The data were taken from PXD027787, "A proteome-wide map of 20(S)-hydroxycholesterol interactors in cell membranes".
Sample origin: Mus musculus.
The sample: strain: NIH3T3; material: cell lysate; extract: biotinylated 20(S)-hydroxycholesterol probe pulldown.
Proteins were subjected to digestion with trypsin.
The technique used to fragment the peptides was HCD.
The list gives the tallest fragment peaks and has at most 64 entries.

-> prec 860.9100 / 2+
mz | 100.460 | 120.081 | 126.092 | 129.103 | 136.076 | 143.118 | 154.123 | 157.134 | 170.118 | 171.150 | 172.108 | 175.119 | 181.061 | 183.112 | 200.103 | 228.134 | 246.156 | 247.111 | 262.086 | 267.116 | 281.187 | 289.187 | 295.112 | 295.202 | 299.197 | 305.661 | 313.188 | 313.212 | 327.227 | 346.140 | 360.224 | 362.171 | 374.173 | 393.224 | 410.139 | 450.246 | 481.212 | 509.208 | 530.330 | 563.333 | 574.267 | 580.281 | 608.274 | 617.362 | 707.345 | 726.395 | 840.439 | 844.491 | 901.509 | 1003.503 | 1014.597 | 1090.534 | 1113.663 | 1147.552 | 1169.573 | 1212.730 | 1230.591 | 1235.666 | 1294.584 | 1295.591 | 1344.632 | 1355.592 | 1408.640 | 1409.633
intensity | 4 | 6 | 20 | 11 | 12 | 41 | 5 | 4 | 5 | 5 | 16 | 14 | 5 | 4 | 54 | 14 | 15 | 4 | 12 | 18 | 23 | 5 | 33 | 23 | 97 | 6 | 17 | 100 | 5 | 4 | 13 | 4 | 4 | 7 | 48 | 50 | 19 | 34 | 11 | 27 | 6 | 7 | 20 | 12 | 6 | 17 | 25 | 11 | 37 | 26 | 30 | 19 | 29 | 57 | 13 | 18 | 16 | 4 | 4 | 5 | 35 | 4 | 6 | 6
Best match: [+43.0058]-GVINM[+15.9949]GSYNYLGFAR, probable
Modifications: carbamylation on the N-terminus and oxidation on M5
Elemental formula: C76H113N21O23S
Calculated monoisotopic mass: 1719.8039 Da
Mass error: +0.9 ppm
Cleavages seen: 13 of 14
Explained peaks:
y1 175.119
y2 246.156
y3 393.224
y4 450.246
y5 563.333
y6 726.395
y7 840.439
y8 1003.503
y9 1090.534
y10 1147.552
y11 1294.584
y12 1408.640
b2 200.103
b3 313.188
b5 574.267
y11-CH4SO 1230.591
y12-CH4SO 1344.632
a2 172.108
imm(F) 120.081
imm(Y) 136.076
y11 iso1 1295.591
y12 iso1 1409.633